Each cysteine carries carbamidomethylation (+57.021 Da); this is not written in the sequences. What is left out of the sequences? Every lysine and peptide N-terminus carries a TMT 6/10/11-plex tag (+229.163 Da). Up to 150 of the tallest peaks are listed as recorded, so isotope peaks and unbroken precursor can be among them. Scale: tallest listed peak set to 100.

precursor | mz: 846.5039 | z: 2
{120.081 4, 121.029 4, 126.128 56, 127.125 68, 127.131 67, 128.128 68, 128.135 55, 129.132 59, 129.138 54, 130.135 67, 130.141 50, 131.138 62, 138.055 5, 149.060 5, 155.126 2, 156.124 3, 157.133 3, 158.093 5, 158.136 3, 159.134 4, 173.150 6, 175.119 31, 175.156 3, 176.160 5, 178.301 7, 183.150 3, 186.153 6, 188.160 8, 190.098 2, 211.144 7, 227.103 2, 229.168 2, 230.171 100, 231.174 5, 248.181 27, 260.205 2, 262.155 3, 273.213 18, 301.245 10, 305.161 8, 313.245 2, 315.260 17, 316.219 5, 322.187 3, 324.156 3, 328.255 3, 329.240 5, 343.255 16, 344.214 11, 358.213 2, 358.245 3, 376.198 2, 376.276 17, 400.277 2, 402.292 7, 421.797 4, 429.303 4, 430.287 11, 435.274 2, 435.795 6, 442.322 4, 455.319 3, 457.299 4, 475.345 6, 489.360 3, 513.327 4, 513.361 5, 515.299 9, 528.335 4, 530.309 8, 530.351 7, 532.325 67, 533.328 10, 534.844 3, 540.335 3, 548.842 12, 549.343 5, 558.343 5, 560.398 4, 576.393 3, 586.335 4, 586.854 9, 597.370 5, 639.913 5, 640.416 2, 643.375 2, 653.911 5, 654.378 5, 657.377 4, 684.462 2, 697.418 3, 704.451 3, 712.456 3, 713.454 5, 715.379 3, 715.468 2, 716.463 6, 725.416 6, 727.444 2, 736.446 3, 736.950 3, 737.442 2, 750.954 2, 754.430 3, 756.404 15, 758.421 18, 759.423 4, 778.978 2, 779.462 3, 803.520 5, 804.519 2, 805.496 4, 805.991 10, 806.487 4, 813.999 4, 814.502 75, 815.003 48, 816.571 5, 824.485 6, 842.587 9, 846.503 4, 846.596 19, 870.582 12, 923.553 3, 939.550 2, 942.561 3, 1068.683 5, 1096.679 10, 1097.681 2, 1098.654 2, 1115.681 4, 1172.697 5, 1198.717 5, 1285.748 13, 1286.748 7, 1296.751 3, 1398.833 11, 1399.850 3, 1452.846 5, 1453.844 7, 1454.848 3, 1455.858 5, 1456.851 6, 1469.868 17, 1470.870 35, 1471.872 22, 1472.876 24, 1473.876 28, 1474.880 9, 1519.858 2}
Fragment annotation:
120.08  F immonium
126.13  reporter ion
127.13  reporter ion
127.13  reporter ion
128.13  reporter ion
128.14  reporter ion
129.13  reporter ion
129.14  reporter ion
130.14  reporter ion
130.14  reporter ion
131.14  reporter ion
158.09  y1-NH3+
175.12  y1+
230.17  tag ion
231.17  tag ion isotope
305.16  y2-NH3+
315.26  a1+
322.19  y2+
324.16  internal-PEP
343.26  b1+
358.21  internal-PLF
402.29  a2+
430.29  b2+
435.27  y3+
513.33  b3-CH4SO+
515.30  y4-NH3+
532.33  y4+
533.33  y4+ isotope
558.34  y7++
758.42  y6+
759.42  y6+ isotope
814.50  precursor-CH4SO++
815.00  precursor-CH4SO++ isotope
846.50  precursor++
870.58  b4-CH4SO+
1096.68  b6-CH4SO+
1097.68  b6-CH4SO+ isotope
1098.65  y7-NH3+
1115.68  y7+
1198.72  y8-CH4SO+
1285.75  y9-CH4SO+
1286.75  y9-CH4SO+ isotope
Leading candidate: LSM(ox)KPEPLFR - near certain, 99%
Modified residues: oxidation on M3; Precursor mass error: +5.1 ppm; Matched intensity: 63%; Observed mass: 1690.993 Da

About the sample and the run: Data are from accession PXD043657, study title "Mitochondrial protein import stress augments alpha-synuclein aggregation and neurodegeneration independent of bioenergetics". organism=Mus musculus. Conditions of this sample: material: spinal cord, Triton X-100 insoluble fraction; extract: 0.5% Triton X-100 insoluble fraction. Digest: trypsin. Measured on Orbitrap Fusion Lumos.